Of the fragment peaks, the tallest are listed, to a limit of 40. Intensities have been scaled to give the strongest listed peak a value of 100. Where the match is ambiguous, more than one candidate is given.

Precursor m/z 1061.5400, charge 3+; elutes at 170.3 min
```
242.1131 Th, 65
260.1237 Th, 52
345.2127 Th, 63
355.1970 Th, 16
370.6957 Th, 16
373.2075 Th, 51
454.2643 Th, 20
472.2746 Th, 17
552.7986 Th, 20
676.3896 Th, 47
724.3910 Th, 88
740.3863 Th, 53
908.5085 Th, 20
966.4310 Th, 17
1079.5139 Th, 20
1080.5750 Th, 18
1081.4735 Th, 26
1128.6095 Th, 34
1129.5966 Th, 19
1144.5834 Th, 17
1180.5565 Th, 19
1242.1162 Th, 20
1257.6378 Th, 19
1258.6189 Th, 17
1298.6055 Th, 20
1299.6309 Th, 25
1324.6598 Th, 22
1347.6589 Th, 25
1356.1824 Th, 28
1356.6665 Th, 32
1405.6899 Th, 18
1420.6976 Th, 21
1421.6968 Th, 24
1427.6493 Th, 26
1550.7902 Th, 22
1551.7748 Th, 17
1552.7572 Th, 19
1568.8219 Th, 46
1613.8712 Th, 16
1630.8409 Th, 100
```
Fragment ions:
| m/z | ion |
|---|---|
| 724.3910 | y(6) |
| 908.5085 | y(8) +AL |
| 1128.6095 | y(10) +GY |
| 1257.6378 | y(11) +E |
| 1420.6976 | y(12) +Y |
| 1630.8409 | y(14) +PI |
| 1242.1162 | y(23)++ |
| 1299.6309 | y(24)++ +D |
| 1356.1824 | y(25)++ +L |
| 1405.6899 | y(26)++ +V |
| 260.1237 | b(3) +TTG |
| 373.2075 | b(4) +I |
| 472.2746 | b(5) +V |
| 1552.7572 | b(16) |
| 1347.6589 | y(25)-NH3++ |
| 242.1131 | b(3)-H2O |
| 355.1970 | b(4)-H2O |
| 454.2643 | b(5)-H2O |
| 345.2127 | a(4) |
| 1421.6968 | y(12) isotope |
Potential peptides: {"TTGIVLDSGDGVSHNVPIYEGYALPHAIMR": "highly likely"}
Modifications: none; Chemical formula: C141H220N38O44S; Calculated mass: 3181.5866 Da; Intensity explained: 60%; Backbone bonds with an ion: 11 of 29; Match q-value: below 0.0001; From protein: Actin alpha 1, skeletal muscle b (acta1b, Q4KMI7); Precursor neutral mass: 3181.598 Da; Residues whose order the peaks leave open: T1-G3, S8-V16, P17-I18, G21-Y22, A23-L24, P25-R30

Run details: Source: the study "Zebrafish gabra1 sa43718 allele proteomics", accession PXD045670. Sampled organism(s): Danio rerio. Proteolysis was carried out with trypsin. Data acquired on Q Exactive.